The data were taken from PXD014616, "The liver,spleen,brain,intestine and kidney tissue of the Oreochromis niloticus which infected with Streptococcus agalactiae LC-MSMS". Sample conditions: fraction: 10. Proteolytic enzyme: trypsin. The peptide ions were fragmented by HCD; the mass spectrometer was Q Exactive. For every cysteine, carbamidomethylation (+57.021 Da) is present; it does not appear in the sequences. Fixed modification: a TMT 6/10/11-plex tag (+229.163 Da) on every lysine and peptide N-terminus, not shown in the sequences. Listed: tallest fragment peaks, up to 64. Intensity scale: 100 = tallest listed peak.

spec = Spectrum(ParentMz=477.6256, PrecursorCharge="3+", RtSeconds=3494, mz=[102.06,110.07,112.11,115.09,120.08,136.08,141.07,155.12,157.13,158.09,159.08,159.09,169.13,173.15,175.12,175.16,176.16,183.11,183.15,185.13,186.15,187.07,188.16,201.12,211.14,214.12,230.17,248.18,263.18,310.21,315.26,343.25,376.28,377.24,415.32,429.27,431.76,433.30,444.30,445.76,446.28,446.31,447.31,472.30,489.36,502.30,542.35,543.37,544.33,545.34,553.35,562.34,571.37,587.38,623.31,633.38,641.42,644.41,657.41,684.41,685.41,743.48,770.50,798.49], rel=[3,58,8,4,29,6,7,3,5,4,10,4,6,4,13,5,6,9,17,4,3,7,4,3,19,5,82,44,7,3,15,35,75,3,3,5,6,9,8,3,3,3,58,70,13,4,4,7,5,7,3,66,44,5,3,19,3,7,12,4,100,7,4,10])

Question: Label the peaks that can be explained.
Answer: 685.41 = b4, 230.17 = tag ion, 376.28 = y1, 472.30 = b2, 562.34 = y3, 447.31 = y2, 571.37 = b3, 343.25 = b1, 633.38 = y4, 315.26 = a1, 657.41 = a4, 798.49 = b5, 159.08 = AD-28 internal, 444.30 = a2, 543.37 = a3, 187.07 = AD internal, 157.13 = LA-28 internal, 214.12 = VN internal, 544.33 = y3-18, 770.50 = a5, 185.13 = LA internal, 102.06 = immonium E, 553.35 = b3-18

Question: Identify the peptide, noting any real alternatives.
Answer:
1. LEVNLADAK, 99%

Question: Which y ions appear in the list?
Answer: y1, y2, y3 and y4.

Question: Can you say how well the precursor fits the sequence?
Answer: The calculated m/z equals 477.6255; accordingly, the error equals +0.2 ppm.

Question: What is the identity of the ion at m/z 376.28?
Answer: Peak at m/z 376.28, assigned y1: the last residue (K), charge 1+.

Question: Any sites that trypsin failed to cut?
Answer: There are none.